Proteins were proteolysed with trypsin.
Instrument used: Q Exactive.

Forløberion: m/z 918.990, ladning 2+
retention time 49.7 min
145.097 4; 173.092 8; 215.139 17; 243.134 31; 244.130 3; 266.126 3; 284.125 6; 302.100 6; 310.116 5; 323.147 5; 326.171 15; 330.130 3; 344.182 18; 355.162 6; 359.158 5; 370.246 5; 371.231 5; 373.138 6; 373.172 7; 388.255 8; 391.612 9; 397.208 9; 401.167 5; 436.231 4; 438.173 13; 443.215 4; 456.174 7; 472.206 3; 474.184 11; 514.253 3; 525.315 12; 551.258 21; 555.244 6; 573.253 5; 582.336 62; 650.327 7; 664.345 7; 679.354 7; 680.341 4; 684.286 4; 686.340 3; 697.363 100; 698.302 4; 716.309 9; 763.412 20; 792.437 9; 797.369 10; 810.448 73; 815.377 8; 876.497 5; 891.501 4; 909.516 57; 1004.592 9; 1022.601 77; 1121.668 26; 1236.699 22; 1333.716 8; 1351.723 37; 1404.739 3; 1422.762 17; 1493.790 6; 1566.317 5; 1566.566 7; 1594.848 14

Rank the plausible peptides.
{"IETAADDVLVIN[+0.9840]GHQIK": "99%"}

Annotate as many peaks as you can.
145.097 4 internal-TA-CO; 173.092 8 internal-TA; 215.139 17 a2; 243.134 31 b2; 244.130 3 internal-TAA; 266.126 3 internal-HQ; 284.125 6 n/a; 302.100 6 internal-ADD; 310.116 5 internal-N[+0.9840]GH; 323.147 5 internal-GHQ; 326.171 15 b3-H2O; 330.130 3 internal-DDV; 344.182 18 b3; 355.162 6 n/a; 359.158 5 internal-TAAD; 370.246 5 y3-H2O; 371.231 5 y3-NH3; 373.138 6 internal-AADD; 373.172 7 internal-ETAA; 388.255 8 y3; 391.612 9 n/a; 397.208 9 b4-H2O; 401.167 5 internal-ADDV; 436.231 4 internal-GHQI; 438.173 13 internal-N[+0.9840]GHQ; 443.215 4 internal-DDVL; 456.174 7 n/a; 472.206 3 n/a; 474.184 11 n/a; 514.253 3 n/a; 525.315 12 y4; 551.258 21 n/a; 555.244 6 n/a; 573.253 5 n/a; 582.336 62 y5; 650.327 7 n/a; 664.345 7 n/a; 679.354 7 n/a; 680.341 4 y6-NH3; 684.286 4 n/a; 686.340 3 n/a; 697.363 100 y6; 698.302 4 b7-H2O; 716.309 9 b7; 763.412 20 n/a; 792.437 9 n/a; 797.369 10 b8-H2O; 810.448 73 y7; 815.377 8 b8; 876.497 5 n/a; 891.501 4 n/a; 909.516 57 y8; 1004.592 9 n/a; 1022.601 77 y9; 1121.668 26 y10; 1236.699 22 y11; 1333.716 8 y12-H2O; 1351.723 37 y12; 1404.739 3 y13-H2O; 1422.762 17 y13; 1493.790 6 y14; 1566.317 5 n/a; 1566.566 7 n/a; 1594.848 14 y15

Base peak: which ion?
The peak at m/z 697.363 is assigned to y6, which represents the last 6 residues (NGHQIK), charge 1+.